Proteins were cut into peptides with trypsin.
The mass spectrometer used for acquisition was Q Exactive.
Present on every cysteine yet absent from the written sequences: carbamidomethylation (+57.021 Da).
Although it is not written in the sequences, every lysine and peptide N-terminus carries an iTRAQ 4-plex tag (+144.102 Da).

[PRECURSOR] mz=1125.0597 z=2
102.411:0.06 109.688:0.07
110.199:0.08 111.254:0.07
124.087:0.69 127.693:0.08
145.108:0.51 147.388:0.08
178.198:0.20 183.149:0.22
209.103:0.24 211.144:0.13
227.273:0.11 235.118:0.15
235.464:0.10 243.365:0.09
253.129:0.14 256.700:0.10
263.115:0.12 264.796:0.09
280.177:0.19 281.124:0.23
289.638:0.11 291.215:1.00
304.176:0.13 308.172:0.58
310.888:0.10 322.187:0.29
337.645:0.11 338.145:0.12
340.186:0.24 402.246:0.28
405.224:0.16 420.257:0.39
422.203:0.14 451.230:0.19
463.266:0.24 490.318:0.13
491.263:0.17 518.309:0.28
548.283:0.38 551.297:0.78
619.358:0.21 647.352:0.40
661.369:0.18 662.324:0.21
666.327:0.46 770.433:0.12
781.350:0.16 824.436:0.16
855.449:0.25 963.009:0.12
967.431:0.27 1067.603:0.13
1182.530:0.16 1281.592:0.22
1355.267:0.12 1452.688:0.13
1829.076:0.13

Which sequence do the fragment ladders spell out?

Precursor: m/z 1125.0597; charge: 2+; neutral mass: 2248.105 Da.

y ladder as read from the C-terminus, with water plus a proton (19.018) as the base:
y1 291.215: +272.197 = K(+144.10)
y2 420.257: +129.042 = E
y3 551.297: +131.040 = M
y4 666.327: +115.030 = D
y5 781.350: +115.023 = D
y6 967.431: +186.081 = W
y8 1182.530: +215.099 = maybe N + T, or Q + S; order not shown
Difference between MH+ and the last y ion: 1066.58 = a stretch of undetermined residues

We read the b series from the N-terminus, starting from a proton (1.007):
b1 308.172: +307.165 = Y with the terminal +144.10
b2 405.224: +97.052 = P
b3 518.309: +113.085 = L/I
b4 647.352: +129.043 = E
b(n) 1067.603: +420.251 = a stretch of undetermined residues

The steps fix YPLE[420.251 Da][215.099 Da]WDDMEK, where a mass stands for residues that they leave open. Leu and Ile weigh the same, so both are written L.

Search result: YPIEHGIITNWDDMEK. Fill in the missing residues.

HGII accounts for the 420.251 gap (calc. 420.249).
TN accounts for the 215.099 gap (calc. 215.091).
The whole peptide comes to 2248.108 Da, against 2248.105 measured.

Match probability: 0.99
Peak assignments: 145.108 -> intact tag | 183.149 -> internal PI-CO | 211.144 -> internal PI | 280.177 -> a1 | 291.215 -> y1 | 308.172 -> b1 | 340.186 -> internal PIE | 402.246 -> y2-H2O | 405.224 -> b2 | 420.257 -> y2 | 490.318 -> a3 | 518.309 -> b3 | 551.297 -> y3 | 619.358 -> a4 | 647.352 -> b4 | 666.327 -> y4 | 781.350 -> y5 | 967.431 -> y6 | 1067.603 -> b8 | 1182.530 -> y8